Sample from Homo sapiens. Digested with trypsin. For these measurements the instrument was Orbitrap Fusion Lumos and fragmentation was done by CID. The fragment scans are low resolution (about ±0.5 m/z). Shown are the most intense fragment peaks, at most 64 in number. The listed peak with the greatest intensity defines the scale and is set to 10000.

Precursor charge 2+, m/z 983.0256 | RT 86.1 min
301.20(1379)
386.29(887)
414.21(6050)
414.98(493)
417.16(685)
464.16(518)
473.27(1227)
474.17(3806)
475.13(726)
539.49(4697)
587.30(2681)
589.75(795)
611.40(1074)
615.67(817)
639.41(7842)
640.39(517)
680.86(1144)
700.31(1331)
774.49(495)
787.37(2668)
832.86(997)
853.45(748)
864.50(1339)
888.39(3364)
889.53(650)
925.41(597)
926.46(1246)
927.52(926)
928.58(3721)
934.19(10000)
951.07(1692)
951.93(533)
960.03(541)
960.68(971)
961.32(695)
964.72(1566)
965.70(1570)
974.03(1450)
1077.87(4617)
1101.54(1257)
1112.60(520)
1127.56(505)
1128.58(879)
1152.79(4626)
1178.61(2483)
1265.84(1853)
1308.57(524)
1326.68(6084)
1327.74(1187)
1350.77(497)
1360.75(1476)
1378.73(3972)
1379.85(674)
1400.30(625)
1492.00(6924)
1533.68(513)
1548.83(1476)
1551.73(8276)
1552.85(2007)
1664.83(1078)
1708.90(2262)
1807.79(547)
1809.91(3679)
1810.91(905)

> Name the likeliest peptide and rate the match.
[TMT6plex]-ALPQPQNVTSLLGC[Carbamidomethyl]TH, secure, 99%

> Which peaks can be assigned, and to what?
301.20 b1 | 386.29 a2 | 414.21 b2 | 417.16 y3 | 474.17 y4 | 475.13 y4 M+1 | 587.30 y5 | 611.40 a4 | 615.67 y11 2+ | 639.41 b4 | 640.39 b4 M+1 | 700.31 y6 | 787.37 y7 | 832.86 y15 2+ | 864.50 b6 | 888.39 y8 | 889.53 y8 M+1 | 974.03 prec-H2O 2+ | 1101.54 y10 | 1178.61 b9 | 1265.84 b10 | 1308.57 y12-H2O | 1326.68 y12 | 1327.74 y12 M+1 | 1350.77 a11 | 1360.75 b11-H2O | 1378.73 b11 | 1379.85 b11 M+1 | 1492.00 b12 | 1533.68 y14-H2O | 1548.83 b13 | 1551.73 y14 | 1552.85 y14 M+1 | 1664.83 y15 | 1708.90 b14 | 1809.91 b15 | 1810.91 b15 M+1

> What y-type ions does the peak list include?
y3, y4, y5, y6, y7, y8, y10, y11, y12, y14 and y15.

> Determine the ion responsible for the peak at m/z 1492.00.
The annotation at m/z 1492.00 is b12, which stands for the first 12 residues (ALPQPQNVTSLL), charge 1+.

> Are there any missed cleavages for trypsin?
Missed cleavages: none.

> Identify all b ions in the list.
b1, b2, b4, b6, b9, b10, b11, b12, b13, b14 and b15.